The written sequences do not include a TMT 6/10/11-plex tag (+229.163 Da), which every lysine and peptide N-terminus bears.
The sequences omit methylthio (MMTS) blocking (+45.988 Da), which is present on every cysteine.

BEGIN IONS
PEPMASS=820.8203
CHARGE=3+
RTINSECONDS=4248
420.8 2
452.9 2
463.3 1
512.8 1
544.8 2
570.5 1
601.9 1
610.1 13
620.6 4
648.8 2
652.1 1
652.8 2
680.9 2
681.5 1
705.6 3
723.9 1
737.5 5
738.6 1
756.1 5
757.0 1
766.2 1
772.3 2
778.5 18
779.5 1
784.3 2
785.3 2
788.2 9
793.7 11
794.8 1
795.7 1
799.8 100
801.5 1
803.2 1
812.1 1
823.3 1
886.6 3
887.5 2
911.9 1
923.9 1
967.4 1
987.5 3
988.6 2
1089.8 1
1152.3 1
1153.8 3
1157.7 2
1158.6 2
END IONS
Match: KLGM[Oxidation]IAGGTGITPM[Oxidation]LQLIR
Estimated confidence: highly likely, 90%
Molecular formula: C103[13C]8H196N26[15N]2O29S2
Monoisotopic mass: 2459.4374 Da
Precursor error: +0.7 ppm
Explained intensity: 19%
Bonds covered: 4 of 18
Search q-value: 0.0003
From protein: NADH-cytochrome b5 reductase 1 (CYB5R1, Q9UHQ9)
Residues: 178-196
Taxon: Homo sapiens
Neutral mass: 2459.439 Da
Residues the ladder does not order: K1-A6, G7-T9, G10-I11, P13-R19
What each peak is: y8 (987.5); b6^2 (544.8); b9^2 (652.8); b11^2 (737.5); b12^2 (788.2); y15^2 or b12-H2O^2 (778.5); y8 iso1 (988.6)

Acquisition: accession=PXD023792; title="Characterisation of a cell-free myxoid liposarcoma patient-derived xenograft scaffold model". Derived from Homo sapiens. Decellularised scaffolds were homogenised, lysed in SDS/TEAB, reduced, alkylated (MMTS) and trypsin-digested by FASP, then TMT-labelled and analysed by LC-MS/MS on an Orbitrap Fusion. Conditions of this sample: material: decellularised tumour scaffold; clinical group: myxoid liposarcoma. Digest: trypsin. The mass spectrometer used was Orbitrap Fusion, with CID as the fragmentation method. Low-resolution MS/MS; allow 0.5 m/z on fragment masses.